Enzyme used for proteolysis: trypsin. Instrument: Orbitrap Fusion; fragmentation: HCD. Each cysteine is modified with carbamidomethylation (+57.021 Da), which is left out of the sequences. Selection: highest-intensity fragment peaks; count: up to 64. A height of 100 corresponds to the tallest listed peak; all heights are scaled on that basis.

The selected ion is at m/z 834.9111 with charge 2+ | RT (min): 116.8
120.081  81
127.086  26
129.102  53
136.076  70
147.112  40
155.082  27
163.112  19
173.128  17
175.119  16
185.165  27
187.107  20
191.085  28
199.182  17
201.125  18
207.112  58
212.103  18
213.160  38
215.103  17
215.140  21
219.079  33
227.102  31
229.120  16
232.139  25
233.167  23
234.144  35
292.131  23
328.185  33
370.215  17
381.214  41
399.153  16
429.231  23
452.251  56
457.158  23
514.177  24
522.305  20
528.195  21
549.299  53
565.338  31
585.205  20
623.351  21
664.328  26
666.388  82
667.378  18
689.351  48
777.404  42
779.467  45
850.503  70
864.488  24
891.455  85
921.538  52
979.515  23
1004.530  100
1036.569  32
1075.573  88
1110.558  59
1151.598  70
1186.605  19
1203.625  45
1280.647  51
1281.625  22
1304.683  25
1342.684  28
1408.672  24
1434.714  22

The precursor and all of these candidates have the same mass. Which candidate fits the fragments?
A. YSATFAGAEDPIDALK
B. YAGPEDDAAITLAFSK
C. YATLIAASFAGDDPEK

It is B, YAGPEDDAAITLAFSK. Matched b and y ions: 1 for A, 15 for B and 2 for C.

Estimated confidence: 0.99
Peak labels:
120.081: imm(F)
129.102: y1-H2O
136.076: imm(Y)
147.112: y1
207.112: a2
234.144: y2
292.131: b3
381.214: y3
399.153: internal GPED
452.251: y4
457.158: internal PEDD
528.195: internal PEDDA
565.338: y5
666.388: y6
689.351: y13++
779.467: y7
850.503: y8
921.538: y9
1036.569: y10
1151.598: y11
1280.647: y12
1434.714: y14
Probable co-eluting peptide: SMFTQALNLDSTSVR, charge 2, m/z 835.41; its peaks: y1 175.119, b2 219.079, y5 549.299, y6 664.328, y8 891.455, y10 1075.573, y12 1304.683